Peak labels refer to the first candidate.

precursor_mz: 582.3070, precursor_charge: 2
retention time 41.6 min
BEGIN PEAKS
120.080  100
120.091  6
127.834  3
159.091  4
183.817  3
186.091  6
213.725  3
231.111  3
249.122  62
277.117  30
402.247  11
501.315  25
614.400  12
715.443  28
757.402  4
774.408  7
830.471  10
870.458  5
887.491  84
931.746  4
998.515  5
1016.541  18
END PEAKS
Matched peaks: {"402.247": "y3", "501.315": "y4", "614.400": "y5", "715.443": "y6", "830.471": "y7", "887.491": "y8", "1016.541": "y9", "277.117": "b2", "870.458": "y8-NH3", "998.515": "y9-H2O", "249.122": "a2", "120.080": "imm F"}
Best candidate: FEGDTLVNRI
ID confidence: near certain
Theoretical neutral mass: 1162.5982 Da
Precursor mass error: +1.0 ppm
Matched intensity: 90%
Bonds covered: 7 of 9
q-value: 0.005
From protein: Green fluorescent protein (GFP, P42212)
Organism: Aequorea victoria
Specificity: one end was not made by the enzyme

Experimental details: The specimen is from Homo sapiens. The protein sample was treated with trypsin for digestion. The fragmentation method was HCD, and the measurements were made on Orbitrap Exploris 480.